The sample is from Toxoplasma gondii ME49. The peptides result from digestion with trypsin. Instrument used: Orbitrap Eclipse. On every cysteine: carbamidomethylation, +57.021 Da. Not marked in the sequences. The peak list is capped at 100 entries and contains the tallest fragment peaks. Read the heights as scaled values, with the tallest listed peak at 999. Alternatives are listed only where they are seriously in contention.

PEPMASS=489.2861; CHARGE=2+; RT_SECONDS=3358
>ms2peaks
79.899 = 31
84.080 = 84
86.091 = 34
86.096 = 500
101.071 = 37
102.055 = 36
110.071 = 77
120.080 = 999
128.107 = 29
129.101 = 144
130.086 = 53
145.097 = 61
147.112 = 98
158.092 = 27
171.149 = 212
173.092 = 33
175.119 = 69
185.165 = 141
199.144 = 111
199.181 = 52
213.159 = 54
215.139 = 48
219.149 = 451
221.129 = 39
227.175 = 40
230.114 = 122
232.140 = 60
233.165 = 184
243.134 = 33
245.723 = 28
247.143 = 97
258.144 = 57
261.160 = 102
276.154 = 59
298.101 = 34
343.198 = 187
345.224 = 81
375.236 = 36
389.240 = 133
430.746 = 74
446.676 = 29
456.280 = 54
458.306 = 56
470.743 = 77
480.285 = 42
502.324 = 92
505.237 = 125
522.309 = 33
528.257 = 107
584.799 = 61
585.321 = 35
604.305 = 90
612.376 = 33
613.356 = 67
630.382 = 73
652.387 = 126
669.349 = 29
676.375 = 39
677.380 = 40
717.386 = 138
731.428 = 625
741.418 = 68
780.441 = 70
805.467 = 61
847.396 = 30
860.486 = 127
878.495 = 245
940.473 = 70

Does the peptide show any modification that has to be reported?
No, nothing to report.

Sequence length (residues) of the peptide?
Residues: 8.

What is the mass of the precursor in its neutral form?
That works out to 976.558 Da: (m/z − 1.00728) × 2.

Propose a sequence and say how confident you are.
VFTQLLEK
Posterior probability: 0.99

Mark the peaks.
84.080: Imm-K-NH3 | 86.096: Imm-L/I | 101.071: Imm-Q | 102.055: Imm-E | 120.080: Imm-F | 129.101: y1-H2O | 130.086: y1-NH3 | 147.112: y1 | 199.181: internal LL-CO | 215.139: internal LE-CO | 219.149: a2 | 227.175: internal LL | 230.114: internal TQ | 243.134: internal LE | 247.143: b2 | 258.144: y2-H2O | 276.154: y2 | 343.198: internal TQL | 389.240: y3 | 430.746: y7-H2O++ | 456.280: internal TQLL | 480.285: precursor-H2O++ | 502.324: y4 | 612.376: y5-H2O | 613.356: y5-NH3 | 630.382: y5 | 731.428: y6 | 860.486: y7-H2O | 878.495: y7
Likely co-fragmented peptide: VVVIDCQGHLLGR, charge 3, m/z 489.27; its peaks: 175.119: y1 | 199.144: b2 | 232.140: y2 | 345.224: y3 | 458.306: y4 | 652.387: y6 | 780.441: y7 | 940.473: y8